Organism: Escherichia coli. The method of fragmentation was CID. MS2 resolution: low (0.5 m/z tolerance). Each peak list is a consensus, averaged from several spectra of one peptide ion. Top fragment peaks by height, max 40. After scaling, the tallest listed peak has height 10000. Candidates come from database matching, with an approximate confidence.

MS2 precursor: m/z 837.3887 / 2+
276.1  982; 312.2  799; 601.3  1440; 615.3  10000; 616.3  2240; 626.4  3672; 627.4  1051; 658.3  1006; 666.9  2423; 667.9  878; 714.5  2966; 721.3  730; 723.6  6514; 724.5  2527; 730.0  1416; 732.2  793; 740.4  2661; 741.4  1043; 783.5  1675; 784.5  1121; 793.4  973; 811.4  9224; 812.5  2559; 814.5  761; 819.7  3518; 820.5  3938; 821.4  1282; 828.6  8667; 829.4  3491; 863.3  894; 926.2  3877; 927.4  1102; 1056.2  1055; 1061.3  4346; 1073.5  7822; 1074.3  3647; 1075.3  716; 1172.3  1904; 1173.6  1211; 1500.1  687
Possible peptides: {"VELC[+57.0215]VFDANGQEHR": "high"}
Modifications: carbamidomethylation on C4
Elemental formula: C70H108N22O24S
Bond coverage: 7 of 13
Protein match: Glycogen debranching enzyme (glgX, P15067)
Protein positions: 33-46
Species: Escherichia coli
Peak labels: 312.2: y2+; 601.3: b5+; 626.4: y5+; 627.4: y5+ 13C; 666.9: y11++; 714.5: y12-H2O++; 723.6: y12++; 740.4: y6+; 741.4: y6+ 13C; 793.4: y7-H2O+; 811.4: y7+; 812.5: y7+ 13C; 828.6: p-H2O++; 863.3: b7+; 1073.5: y9+; 1074.3: y9+ 13C